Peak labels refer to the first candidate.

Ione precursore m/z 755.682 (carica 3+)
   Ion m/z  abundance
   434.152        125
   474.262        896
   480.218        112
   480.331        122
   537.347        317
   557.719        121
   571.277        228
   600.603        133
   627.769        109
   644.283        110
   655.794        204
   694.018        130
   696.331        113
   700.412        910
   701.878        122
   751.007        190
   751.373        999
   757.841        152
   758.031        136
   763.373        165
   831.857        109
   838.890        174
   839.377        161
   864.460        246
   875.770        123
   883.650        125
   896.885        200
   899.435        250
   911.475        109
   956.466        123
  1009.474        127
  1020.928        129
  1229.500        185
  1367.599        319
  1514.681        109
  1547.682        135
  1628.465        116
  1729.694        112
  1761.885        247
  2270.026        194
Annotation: y4 = 474.262, b4 = 480.331, b5 = 537.347, y5-NH3 = 571.277, y11^2+ = 644.283, b11^2+ = 655.794, b6 = 700.412, y6 = 751.373, b13^2+ = 757.841, b14^2+ = 839.377, b12 = 1367.599, b13 = 1514.681
Candidate sequences:
  RIPLGYYDC(+57.02)GDGFYNPTTR (99%)
Modifications: carbamidomethylation on C9; Formula: C101H145N27O31S; Calculated monoisotopic mass: 2264.0321 Da; Intensity explained: 52%; Backbone bonds with an ion: 9 of 18; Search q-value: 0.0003; Source protein: MORN repeat-containing protein 5 (Morn5, Q9DAI9); Order not fixed by the main ion series: R1-L4, Y7-D8, C9-D11, P16-R19

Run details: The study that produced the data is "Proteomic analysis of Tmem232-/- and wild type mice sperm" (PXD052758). Sample organism: Mus musculus. Sample conditions: material: sperm from caudal epididymis; time: 8 weeks old; multiplexed genotypes: Tmem232 knockout and wild type. Enzymatic digestion was performed using trypsin. Mass spectrometer used: timsTOF Pro. Note that fragments of known charge are reported as if singly charged.